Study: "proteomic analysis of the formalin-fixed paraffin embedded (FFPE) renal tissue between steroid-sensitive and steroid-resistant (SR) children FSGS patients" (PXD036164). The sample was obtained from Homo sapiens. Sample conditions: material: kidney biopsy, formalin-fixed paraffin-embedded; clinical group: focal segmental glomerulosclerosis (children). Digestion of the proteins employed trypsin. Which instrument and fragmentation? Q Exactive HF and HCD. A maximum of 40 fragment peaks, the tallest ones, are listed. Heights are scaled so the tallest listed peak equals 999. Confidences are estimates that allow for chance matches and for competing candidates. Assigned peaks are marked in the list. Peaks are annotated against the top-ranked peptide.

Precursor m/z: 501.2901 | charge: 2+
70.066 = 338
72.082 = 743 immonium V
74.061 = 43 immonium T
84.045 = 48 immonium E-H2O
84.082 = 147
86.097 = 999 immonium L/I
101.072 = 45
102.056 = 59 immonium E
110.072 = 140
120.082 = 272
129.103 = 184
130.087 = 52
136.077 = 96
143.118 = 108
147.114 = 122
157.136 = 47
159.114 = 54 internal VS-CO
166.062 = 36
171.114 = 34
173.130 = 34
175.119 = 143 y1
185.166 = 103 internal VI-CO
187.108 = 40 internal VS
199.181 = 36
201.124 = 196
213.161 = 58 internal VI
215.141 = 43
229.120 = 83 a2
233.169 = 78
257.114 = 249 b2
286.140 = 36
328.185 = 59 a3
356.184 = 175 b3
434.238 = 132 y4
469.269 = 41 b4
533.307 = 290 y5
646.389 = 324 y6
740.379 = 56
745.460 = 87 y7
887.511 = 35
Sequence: [+27.9949]-EVVIVSATR
Match probability: 90%
Modified residues: formylation on the N-terminus
Error: +10.3 ppm
Explained intensity: 64%
Bond coverage: 5 of 8
Protein match: Acetyl-CoA acetyltransferase, mitochondrial (ACAT1, P24752)
Taxon: Homo sapiens